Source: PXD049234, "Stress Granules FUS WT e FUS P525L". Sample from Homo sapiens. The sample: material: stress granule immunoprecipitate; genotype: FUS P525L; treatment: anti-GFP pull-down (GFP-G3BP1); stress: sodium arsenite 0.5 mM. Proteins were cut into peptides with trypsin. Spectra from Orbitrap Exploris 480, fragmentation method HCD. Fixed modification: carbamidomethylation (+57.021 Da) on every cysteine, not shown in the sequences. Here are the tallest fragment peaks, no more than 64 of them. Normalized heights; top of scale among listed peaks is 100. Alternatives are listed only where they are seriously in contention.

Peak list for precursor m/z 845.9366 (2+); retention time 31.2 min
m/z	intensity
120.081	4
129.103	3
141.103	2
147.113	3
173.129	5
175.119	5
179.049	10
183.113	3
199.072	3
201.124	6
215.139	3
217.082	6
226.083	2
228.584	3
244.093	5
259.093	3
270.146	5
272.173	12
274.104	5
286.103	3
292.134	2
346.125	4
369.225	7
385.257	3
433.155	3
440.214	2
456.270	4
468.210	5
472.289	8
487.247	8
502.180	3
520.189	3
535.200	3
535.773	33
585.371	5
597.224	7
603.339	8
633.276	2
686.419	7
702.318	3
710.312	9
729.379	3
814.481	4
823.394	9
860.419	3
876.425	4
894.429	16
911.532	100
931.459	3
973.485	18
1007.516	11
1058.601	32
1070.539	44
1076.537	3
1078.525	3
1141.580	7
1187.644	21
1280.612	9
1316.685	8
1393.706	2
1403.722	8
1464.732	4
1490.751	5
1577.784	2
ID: LSSSEEFPQTLSLPR
Certainty: 99%
PTMs: none
Chemical formula: C74H119N19O26
Calculated monoisotopic mass: 1689.8574 Da
Mass error: +0.8 ppm
Bonds covered: 14 of 14
Protein: Centrosomal protein of 68 kDa (CEP68, Q76N32)
Protein positions: 125-139
Organism: Homo sapiens
Matched peaks: 175.119 -> y1+ | 272.173 -> y2+ | 385.257 -> y3+ | 472.289 -> y4+ | 585.371 -> y5+ | 686.419 -> y6+ | 814.481 -> y7+ | 911.532 -> y8+ | 456.270 -> y8++ | 1058.601 -> y9+ | 1187.644 -> y10+ | 1316.685 -> y11+ | 1403.722 -> y12+ | 1490.751 -> y13+ | 1577.784 -> y14+ | 201.124 -> b2+ | 633.276 -> b6+ | 183.113 -> b2-H2O+ | 270.146 -> b3-H2O+ | 173.129 -> a2+ | 199.072 -> int. SE-H2O | 215.139 -> int. TL | 217.082 -> int. SE | 259.093 -> int. EE | 346.125 -> int. SEE | 433.155 -> int. SSEE | 120.081 -> Imm-F
Another precursor seems to contribute: ENIEEFAMGPEEAVK, charge 2, m/z 846.89; its peaks: 147.113 -> y1+ | 244.093 -> b2+ | 729.379 -> y7+ | 860.419 -> y8+ | 931.459 -> y9+ | 1078.525 -> y10+